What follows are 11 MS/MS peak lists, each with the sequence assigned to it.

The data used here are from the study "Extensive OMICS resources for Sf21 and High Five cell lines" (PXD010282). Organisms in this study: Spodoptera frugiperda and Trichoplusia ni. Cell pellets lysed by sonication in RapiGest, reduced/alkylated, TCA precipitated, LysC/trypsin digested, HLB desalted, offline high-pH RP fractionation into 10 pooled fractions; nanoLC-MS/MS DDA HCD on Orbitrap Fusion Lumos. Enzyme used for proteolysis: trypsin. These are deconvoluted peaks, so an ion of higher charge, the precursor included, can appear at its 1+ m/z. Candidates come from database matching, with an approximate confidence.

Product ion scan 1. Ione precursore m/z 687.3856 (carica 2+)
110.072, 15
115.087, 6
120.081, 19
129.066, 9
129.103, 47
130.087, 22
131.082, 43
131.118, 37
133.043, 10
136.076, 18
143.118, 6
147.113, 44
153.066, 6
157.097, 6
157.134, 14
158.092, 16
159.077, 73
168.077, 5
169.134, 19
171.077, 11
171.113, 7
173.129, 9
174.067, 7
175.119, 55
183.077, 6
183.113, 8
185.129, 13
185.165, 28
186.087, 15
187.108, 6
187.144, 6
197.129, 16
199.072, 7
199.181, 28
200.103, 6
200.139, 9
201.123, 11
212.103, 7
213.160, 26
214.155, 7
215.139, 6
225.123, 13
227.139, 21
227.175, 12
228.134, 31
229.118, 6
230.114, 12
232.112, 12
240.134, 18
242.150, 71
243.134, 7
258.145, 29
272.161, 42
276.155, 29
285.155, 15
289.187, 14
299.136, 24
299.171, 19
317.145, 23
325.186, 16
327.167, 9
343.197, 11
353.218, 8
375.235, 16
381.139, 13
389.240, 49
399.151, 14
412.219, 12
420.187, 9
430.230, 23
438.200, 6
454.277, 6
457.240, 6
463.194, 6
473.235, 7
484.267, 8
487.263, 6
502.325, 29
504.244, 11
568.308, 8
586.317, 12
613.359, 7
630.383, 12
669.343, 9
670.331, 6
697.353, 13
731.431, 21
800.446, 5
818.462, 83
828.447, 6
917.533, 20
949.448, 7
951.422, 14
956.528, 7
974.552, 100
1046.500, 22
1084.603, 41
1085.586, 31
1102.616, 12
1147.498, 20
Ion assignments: {"129.103": "y_1-H2O", "130.087": "y_1-NH3", "131.082": "a_2", "147.113": "y_1", "159.077": "b_2", "258.145": "y_2-H2O", "272.161": "b_3", "276.155": "y_2", "285.155": "internal QGV", "299.136": "internal STQ-H2O", "299.171": "internal LQG", "317.145": "internal STQ", "325.186": "internal TQI-H2O", "343.197": "internal TQI", "389.240": "y_3", "430.230": "internal STQI", "457.240": "b_5", "502.325": "y_4", "613.359": "y_5-NH3", "630.383": "y_5", "731.431": "y_6", "800.446": "y_7-H2O", "818.462": "y_7", "917.533": "y_8", "974.552": "y_9", "1084.603": "y_10-H2O", "1085.586": "y_10-NH3", "1102.616": "y_10"}
Plausible peptides:
- SALQGVSTQILEK: almost certain
Observed mass: 1372.757 Da
Residues the ladder does not order: S1-A2

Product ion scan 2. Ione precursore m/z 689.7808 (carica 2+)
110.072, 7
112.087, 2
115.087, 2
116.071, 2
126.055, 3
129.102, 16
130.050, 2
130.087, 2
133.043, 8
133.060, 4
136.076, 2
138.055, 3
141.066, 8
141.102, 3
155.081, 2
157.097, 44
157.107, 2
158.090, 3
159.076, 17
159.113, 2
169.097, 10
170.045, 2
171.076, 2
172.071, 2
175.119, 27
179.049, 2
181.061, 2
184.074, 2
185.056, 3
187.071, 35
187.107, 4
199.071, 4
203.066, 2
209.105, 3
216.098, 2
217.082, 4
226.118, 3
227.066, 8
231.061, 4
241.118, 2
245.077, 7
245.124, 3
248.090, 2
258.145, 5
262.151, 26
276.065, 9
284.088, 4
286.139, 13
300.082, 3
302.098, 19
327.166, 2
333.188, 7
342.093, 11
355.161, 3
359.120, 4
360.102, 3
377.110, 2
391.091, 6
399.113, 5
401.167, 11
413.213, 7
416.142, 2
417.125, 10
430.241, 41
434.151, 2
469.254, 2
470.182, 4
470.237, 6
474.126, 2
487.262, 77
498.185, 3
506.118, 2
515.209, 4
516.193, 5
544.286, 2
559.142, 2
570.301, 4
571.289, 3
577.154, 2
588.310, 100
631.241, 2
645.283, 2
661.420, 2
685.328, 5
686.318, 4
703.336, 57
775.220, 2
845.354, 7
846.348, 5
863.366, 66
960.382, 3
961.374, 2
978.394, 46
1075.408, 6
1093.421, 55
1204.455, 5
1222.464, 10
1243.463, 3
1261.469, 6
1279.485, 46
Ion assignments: {"112.087": "imm. R-NH3", "129.102": "a_2", "133.043": "imm. C(cam)", "141.066": "internal TG-H2O", "141.102": "internal PA-CO", "155.081": "internal GP", "157.097": "b_2", "157.107": "y_1-H2O", "158.090": "y_1-NH3", "159.076": "internal TG", "169.097": "internal PA", "175.119": "y_1", "187.071": "internal GE", "199.071": "internal DT-H2O", "203.066": "internal DD-CO", "217.082": "internal DT", "226.118": "internal GPA", "227.066": "internal ED-H2O", "231.061": "internal DD", "245.077": "internal ED", "245.124": "y_2-NH3", "258.145": "a_3", "262.151": "y_2", "276.065": "internal DC[+57.0215]", "284.088": "internal GED-H2O", "286.139": "b_3", "302.098": "internal GED", "327.166": "internal TGPA", "333.188": "y_3", "342.093": "internal EDD-H2O", "360.102": "internal EDD", "377.110": "internal C[+57.0215]DT", "391.091": "internal DDC[+57.0215]", "401.167": "b_4", "413.213": "y_4-NH3", "417.125": "internal GEDD", "430.241": "y_4", "469.254": "y_5-H2O", "470.237": "y_5-NH3", "487.262": "y_5", "498.185": "b_5-H2O", "506.118": "internal DDC[+57.0215]D", "516.193": "b_5", "570.301": "y_6-H2O", "571.289": "y_6-NH3", "588.310": "y_6", "631.241": "y_12-H2O++", "685.328": "y_7-H2O", "703.336": "y_7", "845.354": "y_8-H2O", "846.348": "y_8-NH3", "863.366": "y_8", "960.382": "y_9-H2O", "961.374": "y_9-NH3", "978.394": "y_9", "1075.408": "y_10-H2O", "1093.421": "y_10", "1222.464": "y_11", "1261.469": "y_12-H2O", "1279.485": "y_12"}
Plausible peptides:
- VGEDDC[+57.0215]DTGPASR: almost certain
Observed mass: 1377.547 Da
Residues the ladder does not order: none

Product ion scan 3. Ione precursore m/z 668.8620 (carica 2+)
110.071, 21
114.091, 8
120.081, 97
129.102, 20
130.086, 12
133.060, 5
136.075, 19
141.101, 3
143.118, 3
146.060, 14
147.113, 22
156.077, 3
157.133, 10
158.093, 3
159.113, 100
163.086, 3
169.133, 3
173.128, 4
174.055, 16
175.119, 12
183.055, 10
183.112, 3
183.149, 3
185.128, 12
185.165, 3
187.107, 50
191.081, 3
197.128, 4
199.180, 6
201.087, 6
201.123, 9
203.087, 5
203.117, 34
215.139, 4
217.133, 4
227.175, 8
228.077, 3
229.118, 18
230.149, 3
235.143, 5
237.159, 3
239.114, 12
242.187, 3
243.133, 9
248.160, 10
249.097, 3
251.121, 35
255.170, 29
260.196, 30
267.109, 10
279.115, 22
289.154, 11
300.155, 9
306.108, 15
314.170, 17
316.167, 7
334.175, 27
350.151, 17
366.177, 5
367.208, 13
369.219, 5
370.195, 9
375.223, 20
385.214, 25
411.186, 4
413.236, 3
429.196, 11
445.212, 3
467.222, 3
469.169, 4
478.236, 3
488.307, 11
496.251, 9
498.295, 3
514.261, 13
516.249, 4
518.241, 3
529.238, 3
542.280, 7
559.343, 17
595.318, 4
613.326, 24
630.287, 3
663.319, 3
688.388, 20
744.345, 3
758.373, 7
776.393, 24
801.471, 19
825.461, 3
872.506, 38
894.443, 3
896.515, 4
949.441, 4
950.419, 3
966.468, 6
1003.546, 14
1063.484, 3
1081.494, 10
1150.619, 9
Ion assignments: {"120.081": "imm. F", "129.102": "y_1-H2O", "130.086": "y_1-NH3", "147.113": "y_1", "157.133": "internal AI-CO", "159.113": "a_2", "185.128": "internal AI", "187.107": "b_2", "201.087": "internal EA", "201.123": "internal LD-CO", "215.139": "internal IE-CO", "229.118": "internal LD", "242.187": "y_2-H2O", "243.133": "internal IE", "251.121": "internal FM-CO", "260.196": "y_2", "279.115": "internal FM", "300.155": "internal ALD", "314.170": "internal AIE", "316.167": "b_3-H2O", "334.175": "b_3", "350.151": "internal FMA", "375.223": "y_3", "413.236": "internal ALDL", "429.196": "internal EALD", "445.212": "internal MAIE", "488.307": "y_4", "518.241": "b_5-H2O", "559.343": "y_5", "688.388": "y_6", "801.471": "y_7", "872.506": "y_8", "1003.546": "y_9", "1150.619": "y_10"}
Plausible peptides:
- SVFMAIEALDLK: almost certain
Protein: Glutathione S-transferase GST epsilon12 (A0A5Q0TZH2)
Observed mass: 1335.709 Da
Residues the ladder does not order: S1-V2

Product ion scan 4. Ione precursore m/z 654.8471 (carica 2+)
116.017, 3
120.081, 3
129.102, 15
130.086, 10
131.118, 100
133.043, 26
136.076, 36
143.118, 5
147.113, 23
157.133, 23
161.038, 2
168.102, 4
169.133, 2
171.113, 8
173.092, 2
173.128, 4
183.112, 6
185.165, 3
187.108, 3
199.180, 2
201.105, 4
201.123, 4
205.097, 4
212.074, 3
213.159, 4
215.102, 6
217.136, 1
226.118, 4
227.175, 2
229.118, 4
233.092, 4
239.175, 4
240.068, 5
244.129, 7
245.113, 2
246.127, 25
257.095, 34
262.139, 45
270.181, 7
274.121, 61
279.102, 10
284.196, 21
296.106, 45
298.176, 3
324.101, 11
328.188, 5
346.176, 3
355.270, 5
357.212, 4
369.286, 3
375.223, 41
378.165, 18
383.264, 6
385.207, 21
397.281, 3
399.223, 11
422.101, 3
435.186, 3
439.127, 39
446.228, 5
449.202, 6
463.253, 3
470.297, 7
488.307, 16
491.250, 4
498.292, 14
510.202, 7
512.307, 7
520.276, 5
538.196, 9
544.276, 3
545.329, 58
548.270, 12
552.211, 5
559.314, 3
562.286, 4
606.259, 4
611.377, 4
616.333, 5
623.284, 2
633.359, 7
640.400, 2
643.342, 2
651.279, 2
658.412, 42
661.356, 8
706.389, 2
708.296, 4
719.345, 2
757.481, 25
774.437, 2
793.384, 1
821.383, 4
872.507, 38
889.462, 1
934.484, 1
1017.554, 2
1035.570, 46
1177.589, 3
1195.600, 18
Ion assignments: {"120.081": "imm. F", "129.102": "y_1-H2O", "130.086": "y_1-NH3", "147.113": "y_1", "199.180": "a_2", "201.123": "y_2-NH3", "227.175": "b_2", "284.196": "b_3", "399.223": "b_4", "470.297": "a_5", "498.292": "b_5", "611.377": "b_6", "793.384": "y_7-H2O", "1177.589": "y_11-H2O", "1195.600": "y_11"}
Plausible peptides:
- IIGDVIMDFSAK: highly likely
Protein: unspecific monooxygenase (LOC113503077, A0A7E5WIY5)
Observed mass: 1307.680 Da
Residues the ladder does not order: M7-A11

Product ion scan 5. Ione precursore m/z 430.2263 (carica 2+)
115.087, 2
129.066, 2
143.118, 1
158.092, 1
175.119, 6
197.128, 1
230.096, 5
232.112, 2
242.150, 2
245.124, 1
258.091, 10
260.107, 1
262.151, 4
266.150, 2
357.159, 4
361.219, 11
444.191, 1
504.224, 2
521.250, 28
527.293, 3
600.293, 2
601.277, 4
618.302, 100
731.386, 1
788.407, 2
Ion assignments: {"129.066": "b_2", "158.092": "y_1-NH3", "175.119": "y_1", "230.096": "internal PC[+57.0215]-CO", "232.112": "internal C[+57.0215]V-CO", "242.150": "b_3", "245.124": "y_2-NH3", "258.091": "internal PC[+57.0215]", "260.107": "internal C[+57.0215]V", "262.151": "y_2", "357.159": "internal PC[+57.0215]V", "361.219": "y_3", "444.191": "internal PC[+57.0215]VS", "504.224": "y_4-NH3", "521.250": "y_4", "600.293": "y_5-H2O", "601.277": "y_5-NH3", "618.302": "y_5", "731.386": "y_6", "788.407": "y_7"}
Plausible peptides:
- AGLPC[+57.0215]VSR: almost certain
Observed mass: 858.438 Da
Residues the ladder does not order: none

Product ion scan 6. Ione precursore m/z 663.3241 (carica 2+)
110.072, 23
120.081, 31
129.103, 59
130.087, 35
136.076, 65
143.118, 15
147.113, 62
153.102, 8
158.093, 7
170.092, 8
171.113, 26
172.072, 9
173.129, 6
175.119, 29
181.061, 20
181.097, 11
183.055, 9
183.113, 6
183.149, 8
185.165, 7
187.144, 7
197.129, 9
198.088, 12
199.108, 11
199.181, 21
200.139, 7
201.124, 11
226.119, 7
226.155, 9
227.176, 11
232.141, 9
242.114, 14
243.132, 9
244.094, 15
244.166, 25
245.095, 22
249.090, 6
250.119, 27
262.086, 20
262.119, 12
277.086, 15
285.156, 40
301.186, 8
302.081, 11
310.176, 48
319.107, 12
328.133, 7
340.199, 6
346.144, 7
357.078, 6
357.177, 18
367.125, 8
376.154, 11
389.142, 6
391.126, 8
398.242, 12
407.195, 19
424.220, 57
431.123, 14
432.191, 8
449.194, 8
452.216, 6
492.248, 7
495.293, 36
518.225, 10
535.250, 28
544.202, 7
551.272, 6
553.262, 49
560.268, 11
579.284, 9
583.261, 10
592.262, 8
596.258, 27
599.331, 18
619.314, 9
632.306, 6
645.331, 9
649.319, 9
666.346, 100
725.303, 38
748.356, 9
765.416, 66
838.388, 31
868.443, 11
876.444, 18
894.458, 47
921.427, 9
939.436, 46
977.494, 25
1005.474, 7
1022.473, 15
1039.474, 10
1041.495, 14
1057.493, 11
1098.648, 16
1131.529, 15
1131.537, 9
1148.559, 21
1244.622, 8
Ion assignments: {"129.103": "y_1-H2O", "130.087": "y_1-NH3", "136.076": "imm. Y", "143.118": "a_2", "147.113": "y_1", "153.102": "b_2-H2O", "171.113": "b_2", "285.156": "b_3", "310.176": "y_2", "319.107": "internal GNM[+15.9949]", "357.177": "internal LEN", "376.154": "internal M[+15.9949]EV", "391.126": "internal NM[+15.9949]E", "407.195": "y_3-NH3", "424.220": "y_3", "432.191": "b_4", "535.250": "y_4-H2O", "544.202": "b_5-NH3", "553.262": "y_4", "649.319": "y_5-NH3", "666.346": "y_5", "765.416": "y_6", "876.444": "y_7-H2O", "894.458": "y_7", "977.494": "y_8-CH4SO", "1041.495": "y_8", "1148.559": "y_10-CH4SO"}
Plausible peptides:
- LGNM[+15.9949]EVLENYK: almost certain
Observed mass: 1324.634 Da
Residues the ladder does not order: L1-G2

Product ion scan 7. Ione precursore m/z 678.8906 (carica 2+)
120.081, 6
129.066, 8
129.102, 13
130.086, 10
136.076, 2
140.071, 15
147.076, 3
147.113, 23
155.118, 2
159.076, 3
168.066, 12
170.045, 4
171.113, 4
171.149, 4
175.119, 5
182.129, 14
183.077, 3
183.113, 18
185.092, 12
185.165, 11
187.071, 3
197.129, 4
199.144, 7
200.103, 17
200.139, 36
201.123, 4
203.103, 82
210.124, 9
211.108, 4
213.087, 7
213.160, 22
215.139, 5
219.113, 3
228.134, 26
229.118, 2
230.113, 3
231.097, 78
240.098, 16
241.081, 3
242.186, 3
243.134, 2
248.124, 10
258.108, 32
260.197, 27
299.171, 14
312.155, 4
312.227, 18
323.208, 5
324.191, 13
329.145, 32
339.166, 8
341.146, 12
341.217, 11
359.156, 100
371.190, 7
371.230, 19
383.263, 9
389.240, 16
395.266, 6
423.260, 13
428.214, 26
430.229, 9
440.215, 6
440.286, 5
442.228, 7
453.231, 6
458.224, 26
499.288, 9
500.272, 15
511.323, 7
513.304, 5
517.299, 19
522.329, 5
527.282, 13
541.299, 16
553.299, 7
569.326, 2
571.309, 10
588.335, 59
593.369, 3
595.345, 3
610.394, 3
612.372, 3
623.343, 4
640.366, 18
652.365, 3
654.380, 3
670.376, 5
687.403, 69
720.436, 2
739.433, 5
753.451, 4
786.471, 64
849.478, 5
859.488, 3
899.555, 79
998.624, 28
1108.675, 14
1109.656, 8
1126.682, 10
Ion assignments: {"129.102": "y_1-H2O", "130.086": "y_1-NH3", "147.113": "y_1", "171.113": "internal VA", "171.149": "internal VV-CO", "185.165": "internal VL-CO", "199.144": "internal VV", "200.103": "internal AQ", "200.139": "internal QV-CO", "203.103": "a_2", "213.087": "b_2-H2O", "213.160": "internal VL", "215.139": "internal EI-CO", "228.134": "internal QV", "230.113": "internal EQ-CO", "231.097": "b_2", "240.098": "internal EQ-H2O", "242.186": "y_2-H2O", "243.134": "internal EI", "258.108": "internal EQ", "260.197": "y_2", "299.171": "internal VAQ", "312.227": "internal VLV", "329.145": "internal AQE", "341.146": "b_3-H2O", "341.217": "internal QVL", "359.156": "b_3", "371.190": "internal QEI", "371.230": "y_3-H2O", "383.263": "internal LVVA", "389.240": "y_3", "428.214": "internal VAQE", "430.229": "a_4", "440.215": "b_4-H2O", "440.286": "internal QVLV", "442.228": "internal AQEI", "458.224": "b_4", "499.288": "y_4-H2O", "500.272": "y_4-NH3", "517.299": "y_4", "553.299": "b_5-H2O", "571.309": "b_5", "588.335": "y_5", "652.365": "b_6-H2O", "670.376": "b_6", "687.403": "y_6", "786.471": "y_7", "899.555": "y_8", "998.624": "y_9", "1108.675": "y_10-H2O", "1109.656": "y_10-NH3", "1126.682": "y_10"}
Plausible peptides:
- TEQVLVVAQEIK: almost certain
Observed mass: 1355.767 Da
Residues the ladder does not order: T1-E2

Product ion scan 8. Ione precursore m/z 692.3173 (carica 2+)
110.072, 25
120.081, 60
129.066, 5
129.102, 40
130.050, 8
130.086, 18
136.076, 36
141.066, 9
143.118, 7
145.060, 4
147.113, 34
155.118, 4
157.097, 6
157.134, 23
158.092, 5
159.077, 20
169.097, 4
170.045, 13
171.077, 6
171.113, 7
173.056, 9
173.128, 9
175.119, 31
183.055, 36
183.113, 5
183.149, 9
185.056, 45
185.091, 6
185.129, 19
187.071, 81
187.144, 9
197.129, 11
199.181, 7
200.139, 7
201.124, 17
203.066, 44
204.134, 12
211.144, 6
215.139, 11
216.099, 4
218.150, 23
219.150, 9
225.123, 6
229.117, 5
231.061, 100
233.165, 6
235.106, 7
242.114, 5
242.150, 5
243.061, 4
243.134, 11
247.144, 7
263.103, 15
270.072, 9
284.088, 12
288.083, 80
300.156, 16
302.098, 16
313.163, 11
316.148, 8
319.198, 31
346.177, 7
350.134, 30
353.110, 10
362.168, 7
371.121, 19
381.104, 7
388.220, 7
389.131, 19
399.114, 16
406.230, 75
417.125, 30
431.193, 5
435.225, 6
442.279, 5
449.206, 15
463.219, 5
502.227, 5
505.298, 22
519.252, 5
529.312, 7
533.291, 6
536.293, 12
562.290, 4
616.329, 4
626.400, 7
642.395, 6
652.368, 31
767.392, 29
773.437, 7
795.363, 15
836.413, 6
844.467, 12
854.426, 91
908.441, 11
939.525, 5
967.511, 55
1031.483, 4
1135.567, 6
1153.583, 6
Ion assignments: {"120.081": "imm. F", "129.102": "y_1-H2O", "130.086": "y_1-NH3", "145.060": "internal DG-CO", "147.113": "y_1", "159.077": "internal GE-CO", "173.056": "internal DG", "187.071": "internal GE", "200.139": "y_2-H2O", "201.124": "y_2-NH3", "203.066": "a_2", "215.139": "internal EL-CO", "218.150": "y_2", "219.150": "internal FV-CO", "225.123": "internal EL-H2O", "231.061": "b_2", "235.106": "internal DF-CO", "243.134": "internal EL", "247.144": "internal FV", "263.103": "internal DF", "270.072": "b_3-H2O", "284.088": "internal DGE-H2O", "288.083": "b_3", "300.156": "internal GEL", "302.098": "internal DGE", "316.148": "internal LSD", "319.198": "y_3", "350.134": "internal SDF", "388.220": "y_4-H2O", "389.131": "a_4", "399.114": "b_4-H2O", "406.230": "y_4", "417.125": "b_4", "435.225": "internal FVST", "449.206": "internal SDFV", "463.219": "internal LSDF", "505.298": "y_5", "652.368": "y_6", "767.392": "y_7", "836.413": "y_8-H2O", "854.426": "y_8", "967.511": "y_9", "1135.567": "y_11-H2O", "1153.583": "y_11"}
Plausible peptides:
- DDGELSDFVSTAK: almost certain
Observed mass: 1382.620 Da
Residues the ladder does not order: none

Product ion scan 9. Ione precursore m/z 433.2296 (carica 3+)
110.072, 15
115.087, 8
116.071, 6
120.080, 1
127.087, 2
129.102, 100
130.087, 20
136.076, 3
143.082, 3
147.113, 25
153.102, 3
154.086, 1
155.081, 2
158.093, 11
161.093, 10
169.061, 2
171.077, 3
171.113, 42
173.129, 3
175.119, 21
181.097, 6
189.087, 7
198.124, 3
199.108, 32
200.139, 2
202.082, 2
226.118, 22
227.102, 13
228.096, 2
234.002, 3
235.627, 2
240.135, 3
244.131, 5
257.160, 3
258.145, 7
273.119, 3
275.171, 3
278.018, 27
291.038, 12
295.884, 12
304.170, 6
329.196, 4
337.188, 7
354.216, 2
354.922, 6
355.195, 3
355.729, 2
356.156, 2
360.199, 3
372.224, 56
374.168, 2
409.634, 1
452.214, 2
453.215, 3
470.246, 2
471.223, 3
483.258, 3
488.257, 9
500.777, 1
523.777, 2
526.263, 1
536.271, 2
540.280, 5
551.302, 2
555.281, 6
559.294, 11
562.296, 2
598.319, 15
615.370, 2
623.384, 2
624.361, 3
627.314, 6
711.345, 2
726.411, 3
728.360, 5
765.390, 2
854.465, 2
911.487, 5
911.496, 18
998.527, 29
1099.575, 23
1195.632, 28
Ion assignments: {"129.102": "y_1-H2O", "130.087": "y_1-NH3", "147.113": "y_1", "171.113": "a_2", "181.097": "b_2-H2O", "199.108": "b_2", "202.082": "internal SGG", "257.160": "y_2-H2O", "258.145": "y_2-NH3", "273.119": "internal SGGA", "275.171": "y_2", "354.216": "y_3-H2O", "355.195": "y_3-NH3", "372.224": "y_3", "452.214": "internal PEPQ", "471.223": "internal PTSGGA", "483.258": "y_4-H2O", "598.319": "y_5", "726.411": "y_6", "911.496": "y_9", "998.527": "y_10", "1099.575": "y_11"}
Plausible peptides:
- TPTSGGAKPEPQK: almost certain
Protein: Nucleolar protein dao-5-like (LOC118279012, A0A9R0E6Z5)
Observed mass: 1296.667 Da
Residues the ladder does not order: T1-P2, G5-A7, P9-E10

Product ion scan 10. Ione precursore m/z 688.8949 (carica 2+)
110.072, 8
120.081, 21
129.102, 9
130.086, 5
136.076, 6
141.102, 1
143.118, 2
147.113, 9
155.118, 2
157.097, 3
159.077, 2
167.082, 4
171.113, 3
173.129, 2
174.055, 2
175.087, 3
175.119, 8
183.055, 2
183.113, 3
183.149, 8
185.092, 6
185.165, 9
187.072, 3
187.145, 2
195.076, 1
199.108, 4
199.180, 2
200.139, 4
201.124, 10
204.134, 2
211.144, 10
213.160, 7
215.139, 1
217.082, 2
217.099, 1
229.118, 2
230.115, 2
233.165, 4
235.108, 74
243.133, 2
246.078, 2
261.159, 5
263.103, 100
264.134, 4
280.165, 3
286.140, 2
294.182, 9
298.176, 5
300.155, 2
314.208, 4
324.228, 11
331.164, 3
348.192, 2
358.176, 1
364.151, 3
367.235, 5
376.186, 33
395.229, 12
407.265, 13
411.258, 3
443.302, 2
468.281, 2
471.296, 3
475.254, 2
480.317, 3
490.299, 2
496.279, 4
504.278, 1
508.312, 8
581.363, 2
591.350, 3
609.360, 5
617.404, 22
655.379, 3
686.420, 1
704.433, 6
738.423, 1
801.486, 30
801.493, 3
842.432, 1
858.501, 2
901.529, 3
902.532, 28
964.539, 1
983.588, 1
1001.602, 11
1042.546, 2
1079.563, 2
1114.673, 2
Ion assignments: {"120.081": "imm. F", "129.102": "y_1-H2O", "130.086": "y_1-NH3", "147.113": "y_1", "157.097": "internal PS-CO", "167.082": "internal PS-H2O", "171.113": "internal TP-CO", "173.129": "internal VT-CO", "183.113": "internal VT-H2O", "183.149": "internal PI-CO", "185.092": "internal PS", "185.165": "internal LV-CO", "199.108": "internal TP", "201.124": "internal VT", "211.144": "internal PI", "213.160": "internal LV", "233.165": "internal FL-CO", "235.108": "a_2", "261.159": "internal FL", "263.103": "b_2", "280.165": "internal VTP-H2O", "286.140": "internal TPS", "294.182": "y_2", "298.176": "internal VTP", "314.208": "internal LVT", "324.228": "internal PIL", "348.192": "a_3", "358.176": "b_3-H2O", "376.186": "b_3", "395.229": "internal PSPI", "407.265": "y_3", "411.258": "internal LVTP", "471.296": "internal PILF", "475.254": "b_4", "508.312": "internal PSPIL", "617.404": "y_5", "655.379": "internal PSPILF", "686.420": "y_6-H2O", "704.433": "y_6", "801.486": "y_7", "902.532": "y_8", "983.588": "y_9-H2O", "1001.602": "y_9"}
Plausible peptides:
- DFLVTPSPILFK: almost certain
Observed mass: 1375.775 Da
Residues the ladder does not order: D1-F2, P8-I9

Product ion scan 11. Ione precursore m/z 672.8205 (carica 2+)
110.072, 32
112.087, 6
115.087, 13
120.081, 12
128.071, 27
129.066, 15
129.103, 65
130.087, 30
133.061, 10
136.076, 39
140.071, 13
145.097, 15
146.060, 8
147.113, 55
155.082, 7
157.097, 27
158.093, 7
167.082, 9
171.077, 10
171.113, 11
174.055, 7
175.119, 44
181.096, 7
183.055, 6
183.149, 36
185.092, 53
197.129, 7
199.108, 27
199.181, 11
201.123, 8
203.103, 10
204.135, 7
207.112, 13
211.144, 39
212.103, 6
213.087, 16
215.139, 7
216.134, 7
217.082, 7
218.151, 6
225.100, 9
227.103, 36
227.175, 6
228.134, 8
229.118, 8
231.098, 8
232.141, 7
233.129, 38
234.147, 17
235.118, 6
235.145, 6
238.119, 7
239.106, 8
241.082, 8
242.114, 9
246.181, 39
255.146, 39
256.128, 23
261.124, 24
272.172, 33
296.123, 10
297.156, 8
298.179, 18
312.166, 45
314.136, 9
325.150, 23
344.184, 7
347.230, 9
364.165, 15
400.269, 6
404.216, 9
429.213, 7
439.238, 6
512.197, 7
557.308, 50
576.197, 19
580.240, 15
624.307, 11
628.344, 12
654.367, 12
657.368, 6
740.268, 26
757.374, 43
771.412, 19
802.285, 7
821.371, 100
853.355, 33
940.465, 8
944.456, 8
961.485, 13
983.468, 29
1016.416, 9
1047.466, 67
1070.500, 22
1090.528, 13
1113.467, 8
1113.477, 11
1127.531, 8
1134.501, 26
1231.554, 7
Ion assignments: {"129.103": "y_1-H2O", "130.087": "y_1-NH3", "147.113": "y_1", "183.149": "a_2", "211.144": "b_2", "246.181": "y_2", "296.123": "internal SPE-H2O", "298.179": "b_3", "314.136": "internal SPE", "344.184": "y_3-NH3", "576.197": "internal PSM[+15.9949]ED", "757.374": "y_7-CH4SO", "821.371": "y_7", "983.468": "y_9-CH4SO", "1047.466": "y_9", "1070.500": "y_10-CH4SO", "1134.501": "y_10", "1231.554": "y_11"}
Plausible peptides:
- LPSPEPSM[+15.9949]EDVK: almost certain
Protein: Muscle-specific protein 300 kDa isoform X1 (LOC118265080, A0A9R0F4L3)
Observed mass: 1343.626 Da
Residues the ladder does not order: P4-E5, P6-D10